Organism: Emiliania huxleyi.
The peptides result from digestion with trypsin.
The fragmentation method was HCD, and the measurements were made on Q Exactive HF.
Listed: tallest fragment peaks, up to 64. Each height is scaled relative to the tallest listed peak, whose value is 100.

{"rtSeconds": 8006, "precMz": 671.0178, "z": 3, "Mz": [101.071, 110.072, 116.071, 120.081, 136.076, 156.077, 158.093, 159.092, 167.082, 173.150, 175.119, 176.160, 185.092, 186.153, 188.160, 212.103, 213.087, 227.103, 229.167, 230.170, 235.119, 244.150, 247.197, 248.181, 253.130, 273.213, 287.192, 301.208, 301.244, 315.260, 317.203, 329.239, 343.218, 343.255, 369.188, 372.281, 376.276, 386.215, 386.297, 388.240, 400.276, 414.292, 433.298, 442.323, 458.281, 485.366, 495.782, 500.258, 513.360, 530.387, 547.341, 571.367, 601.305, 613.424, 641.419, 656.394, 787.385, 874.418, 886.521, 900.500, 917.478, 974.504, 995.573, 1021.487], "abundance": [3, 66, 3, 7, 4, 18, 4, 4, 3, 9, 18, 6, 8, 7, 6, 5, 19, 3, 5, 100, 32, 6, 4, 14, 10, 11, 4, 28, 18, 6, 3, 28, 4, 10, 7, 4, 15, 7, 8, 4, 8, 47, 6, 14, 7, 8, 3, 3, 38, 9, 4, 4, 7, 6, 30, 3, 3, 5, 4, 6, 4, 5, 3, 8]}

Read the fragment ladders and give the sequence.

Precursor m/z = 671.0178, charge = 3+, neutral mass = 2010.032 Da.

Reading the y ions from the C-terminus, with water plus a proton (19.018) as the start:
y1 175.119: +156.101 = R
y3 386.215: +211.096 = a mass that would fit N + P
y4 500.258: +114.043 = N
y5 601.305: +101.047 = T
y6 787.385: +186.080 = W
y7 874.418: +87.033 = S
y8 1021.487: +147.069 = F
Last y ion to whole peptide (MH+): 989.55 = an open gap

Take a proton (1.007) as the start and read the b series from the N-terminus:
b1 301.208: +300.201 = A with the terminal +229.16
b2 414.292: +113.084 = L/I
b3 513.360: +99.068 = V
b4 641.419: +128.059 = Q

Given the precursor mass, the b ion at 641.419 and the y ion at 1021.487 break bonds that are 349.14 apart: a mass that would fit W + Y

From these steps alone: (tmt)-ALVQ[gap 349.14]FSWTN[gap 211.096]R. Mass does not tell L from I, so L stands for either.

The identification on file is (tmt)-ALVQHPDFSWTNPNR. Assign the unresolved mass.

HPD weighs 349.139, for the gap of 349.14.
PN weighs 211.096, for the gap of 211.096.
Total: 2010.027 Da calculated, 2010.032 Da from the precursor.

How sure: high, 99%
Annotation:
ion	m/z
Q immonium	101.07
H immonium	110.07
F immonium	120.08
y1-NH3	158.09
W immonium	159.09
y1	175.12
internal PD-CO	185.09
internal NP	212.10
internal PD	213.09
intact tag	230.17
internal HP	235.12
a1	273.21
b1	301.21
y3-NH3	369.19
y3	386.22
a2	386.30
b2	414.29
a3	485.37
b7²⁺	495.78
y4	500.26
b3	513.36
y5	601.31
a4	613.42
b4	641.42
y6	787.39
y7	874.42
y8	1021.49